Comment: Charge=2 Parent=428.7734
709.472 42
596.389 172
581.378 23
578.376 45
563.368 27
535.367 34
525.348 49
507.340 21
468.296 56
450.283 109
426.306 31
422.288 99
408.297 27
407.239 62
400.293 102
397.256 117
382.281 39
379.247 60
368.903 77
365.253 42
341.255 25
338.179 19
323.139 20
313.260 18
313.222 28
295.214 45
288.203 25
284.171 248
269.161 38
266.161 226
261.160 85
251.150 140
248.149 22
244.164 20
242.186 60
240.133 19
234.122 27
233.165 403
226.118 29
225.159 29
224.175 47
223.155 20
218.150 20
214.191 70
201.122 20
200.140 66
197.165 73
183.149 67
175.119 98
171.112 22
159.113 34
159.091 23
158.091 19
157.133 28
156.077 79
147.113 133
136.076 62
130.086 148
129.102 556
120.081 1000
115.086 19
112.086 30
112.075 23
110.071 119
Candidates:
#1 FLAKLHK (prob. 99%)
Modifications: none
Calculated monoisotopic mass: 855.5331 Da
Precursor mass error: -0.9 ppm
Matched intensity: 70%
Backbone bonds with an ion: 6 of 6
Stretches of unproven order: none
Annotated peaks: 120.081 [imm(F)]; 129.102 [y1-18]; 233.165 [a2]; 284.171 [y2]; 266.161 [y2-18]; 596.389 [y5]; 130.086 [y1-17]; 251.150 [internal LH]; 147.113 [y1]; 110.071 [imm(H)]; 397.256 [y3]; 450.283 [internal AKLH]; 261.160 [b2]; 214.191 [internal KL-28]; 200.140 [internal AK]; 379.247 [y3-18]; 242.186 [internal KL]; 525.348 [y4]; 709.472 [y6]; 426.306 [internal LAKL]; 313.222 [internal LAK]; 507.340 [y4-18]; 223.155 [internal LH-28]

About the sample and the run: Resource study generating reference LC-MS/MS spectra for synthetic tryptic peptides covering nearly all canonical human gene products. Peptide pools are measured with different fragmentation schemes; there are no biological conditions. How were the ions fragmented? By HCD. Source: synthetic peptides.